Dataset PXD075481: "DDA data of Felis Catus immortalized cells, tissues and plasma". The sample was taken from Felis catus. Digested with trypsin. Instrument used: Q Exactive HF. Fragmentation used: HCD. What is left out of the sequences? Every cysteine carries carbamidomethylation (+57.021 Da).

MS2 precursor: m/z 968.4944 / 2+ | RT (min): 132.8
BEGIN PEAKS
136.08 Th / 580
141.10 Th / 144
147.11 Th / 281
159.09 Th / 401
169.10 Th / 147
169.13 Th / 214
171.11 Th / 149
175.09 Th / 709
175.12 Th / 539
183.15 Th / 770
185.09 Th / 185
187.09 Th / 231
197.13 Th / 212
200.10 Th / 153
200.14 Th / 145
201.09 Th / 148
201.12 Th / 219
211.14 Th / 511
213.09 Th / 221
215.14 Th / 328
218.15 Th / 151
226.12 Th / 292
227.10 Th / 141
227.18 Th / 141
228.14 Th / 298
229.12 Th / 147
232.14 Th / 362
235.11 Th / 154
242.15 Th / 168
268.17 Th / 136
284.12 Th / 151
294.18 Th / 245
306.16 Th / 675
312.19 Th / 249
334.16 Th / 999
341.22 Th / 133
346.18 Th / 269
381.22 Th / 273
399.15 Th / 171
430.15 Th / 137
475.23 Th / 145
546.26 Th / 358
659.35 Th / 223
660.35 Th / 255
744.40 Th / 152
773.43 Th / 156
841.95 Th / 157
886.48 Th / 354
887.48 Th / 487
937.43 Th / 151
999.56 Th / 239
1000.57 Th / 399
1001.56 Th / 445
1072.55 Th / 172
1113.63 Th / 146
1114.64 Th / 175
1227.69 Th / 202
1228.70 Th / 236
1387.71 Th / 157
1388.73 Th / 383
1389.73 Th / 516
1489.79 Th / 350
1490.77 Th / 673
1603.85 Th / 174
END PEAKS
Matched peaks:
y1 +K	147.11
y2 +A	218.15
y3 +Y	381.22
y13	1388.73
y14 +T	1489.79
b2 +FW	334.16
y2-H2O	200.14
y2-NH3	201.12
y16-NH3²⁺	886.48
a2	306.16
int PDA	284.12
int PDAD	399.15
imm. Y	136.08
imm. W	159.09
y13 M+1	1389.73
Call: FWITNGPDADILLVYAK, 0.90
PTMs: none; Chemical formula: C93H138N20O25; Explained intensity: 31%; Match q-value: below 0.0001; From protein: Isovaleryl-CoA dehydrogenase, mitochondrial (IVD, A0ABI7Y7Z3); Location: 200-216; Order taken from the database: F1-W2, N5-V14